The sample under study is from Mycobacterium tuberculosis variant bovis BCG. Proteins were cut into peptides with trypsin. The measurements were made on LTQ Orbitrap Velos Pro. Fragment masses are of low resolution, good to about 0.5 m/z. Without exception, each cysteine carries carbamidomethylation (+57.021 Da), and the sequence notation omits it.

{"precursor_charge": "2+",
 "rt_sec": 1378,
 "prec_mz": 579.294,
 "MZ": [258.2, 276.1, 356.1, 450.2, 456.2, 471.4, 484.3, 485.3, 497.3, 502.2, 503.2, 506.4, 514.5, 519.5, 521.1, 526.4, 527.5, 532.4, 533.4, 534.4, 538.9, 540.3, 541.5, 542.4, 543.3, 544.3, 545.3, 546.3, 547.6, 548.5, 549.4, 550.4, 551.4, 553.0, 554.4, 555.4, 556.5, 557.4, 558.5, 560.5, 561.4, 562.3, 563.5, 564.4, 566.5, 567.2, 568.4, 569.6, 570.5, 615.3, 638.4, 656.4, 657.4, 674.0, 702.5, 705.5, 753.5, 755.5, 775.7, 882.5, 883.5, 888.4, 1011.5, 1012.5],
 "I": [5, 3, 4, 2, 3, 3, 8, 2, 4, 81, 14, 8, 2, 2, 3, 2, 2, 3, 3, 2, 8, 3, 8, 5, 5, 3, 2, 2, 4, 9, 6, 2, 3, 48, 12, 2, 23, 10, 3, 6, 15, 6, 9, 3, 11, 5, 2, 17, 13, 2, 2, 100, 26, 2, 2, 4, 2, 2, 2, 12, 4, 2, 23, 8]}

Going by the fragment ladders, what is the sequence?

Taking the precursor at m/z 579.294 with its charge of 2+, we get a neutral mass of 1156.573 Da.

The y ions, taken from the C-terminus, build up from water plus a proton (19.018):
y2 276.1: +257.1 = a gap that fits A + W, or C(+57.02) + P, or E + K/Q, or R + T (order open)
y4 502.2: +226.1 = a gap that fits E + P, or L/I + L/I (order open)
y5 615.3: +113.1 = L/I
y ion 888.4: +273.1 = a gap that fits C(+57.02) + L/I, or S + W (order open)
From the last y ion to the intact peptide (MH+): 269.2 = a gap that fits L/I + R (order open)

Start at 1.007 (a proton) and follow the b series from the N-terminus:
b ion 456.2: +455.2 = a gap, not read here
b ion 656.4: +200.2 = a gap that fits A + E, or L/I + S, or T + V (order open)
b ion 753.5: +97.1 = P
b ion 882.5: +129.0 = E
b ion 1011.5: +129.0 = E
Mass difference, last b ion to MH+ minus H2O: 128.1 = K/Q

Across the two ladders, b 456.2 to the complement of y 888.4: 186.0 = a gap that fits W, or A + D, or E + G, or S + V (order open)
Across the two ladders, b 456.2 to the complement of y 615.3: 87.1 = S

Result: <269.2><186.0>SLPEE(K/Q), incomplete where a mass is shown. Each L may be isoleucine.

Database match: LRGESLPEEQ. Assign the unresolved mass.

269.2 Da is LR, whose residues add up to 269.185.
186.0 Da is GE, whose residues add up to 186.064.
Calculated mass 1156.572 Da; observed 1156.573 Da.

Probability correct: 99%
Marked peaks: 258.2: y2-H2O+, 276.1: y2+, 456.2: b4+, 484.3: y4-H2O+, 502.2: y4+, 503.2: y4+ 13C, 615.3: y5+, 638.4: b6-H2O+, 656.4: b6+, 657.4: b6+ 13C, 753.5: b7+, 882.5: b8+, 883.5: b8+ 13C, 888.4: y8+, 1011.5: b9+, 1012.5: b9+ 13C